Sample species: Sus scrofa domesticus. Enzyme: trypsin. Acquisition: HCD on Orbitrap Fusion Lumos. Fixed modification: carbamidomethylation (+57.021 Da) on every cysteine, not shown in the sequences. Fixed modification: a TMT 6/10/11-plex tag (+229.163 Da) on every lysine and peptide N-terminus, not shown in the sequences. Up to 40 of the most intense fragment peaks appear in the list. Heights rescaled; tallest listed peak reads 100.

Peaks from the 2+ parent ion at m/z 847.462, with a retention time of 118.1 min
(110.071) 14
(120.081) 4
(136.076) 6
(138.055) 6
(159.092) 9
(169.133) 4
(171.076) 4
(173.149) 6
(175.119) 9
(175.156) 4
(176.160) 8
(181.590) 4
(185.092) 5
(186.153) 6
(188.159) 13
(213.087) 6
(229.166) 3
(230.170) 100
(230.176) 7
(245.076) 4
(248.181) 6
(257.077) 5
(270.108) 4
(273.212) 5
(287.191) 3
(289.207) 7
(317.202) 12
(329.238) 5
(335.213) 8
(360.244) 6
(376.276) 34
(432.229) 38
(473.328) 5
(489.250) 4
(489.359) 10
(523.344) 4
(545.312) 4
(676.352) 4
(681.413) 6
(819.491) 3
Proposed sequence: SN[Deamidated]GVSAEGSWLK [confident]
Modifications: deamidation on N2
Molecular formula: C69[13C]8H122N16[15N]2O24
Theoretical neutral mass: 1692.9088 Da
Share of listed intensity explained: 55%
Bond coverage: 6 of 11
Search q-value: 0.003
Precursor neutral mass: 1692.909 Da
Residues whose order the peaks leave open: V4-E7, G8-W10
Explained peaks:
230.17: cleaved tag
432.23: b2
376.28: y1
317.20: b1
489.36: y2
159.09: Imm-W
289.21: a1
489.25: b3
819.49: y5